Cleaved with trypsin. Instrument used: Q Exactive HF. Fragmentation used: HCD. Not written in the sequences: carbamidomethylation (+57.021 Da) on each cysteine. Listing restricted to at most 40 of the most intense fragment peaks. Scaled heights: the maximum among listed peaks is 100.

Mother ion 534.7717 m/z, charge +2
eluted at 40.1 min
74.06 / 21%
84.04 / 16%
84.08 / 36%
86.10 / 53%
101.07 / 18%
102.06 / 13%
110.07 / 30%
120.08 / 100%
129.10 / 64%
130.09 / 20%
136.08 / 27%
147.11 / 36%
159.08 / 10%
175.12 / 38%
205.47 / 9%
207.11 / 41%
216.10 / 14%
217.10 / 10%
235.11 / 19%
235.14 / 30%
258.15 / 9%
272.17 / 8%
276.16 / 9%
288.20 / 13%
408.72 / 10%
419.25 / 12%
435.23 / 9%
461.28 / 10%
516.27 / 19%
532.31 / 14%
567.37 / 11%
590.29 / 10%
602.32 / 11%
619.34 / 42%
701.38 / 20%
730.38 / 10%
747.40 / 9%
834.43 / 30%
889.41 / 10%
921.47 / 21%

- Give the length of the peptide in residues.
  The peptide is 10 residues long.

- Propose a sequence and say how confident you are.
    FSSQSASNLK (confident, 99%)

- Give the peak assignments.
  y1: 147.11
y4: 461.28
y5: 532.31
y6: 619.34
y7: 747.40
y8: 834.43
y9: 921.47
b2: 235.11
y1-H2O: 129.10
y1-NH3: 130.09
y5-NH3^2+: 258.15
y6-NH3: 602.32
y7-NH3: 730.38
y8-H2O^2+: 408.72
b2-H2O: 217.10
a2: 207.11
SA internal: 159.08
SQ internal: 216.10
imm. Q-NH3: 84.04
imm. K-NH3: 84.08
imm. L/I: 86.10
imm. Q: 101.07
imm. F: 120.08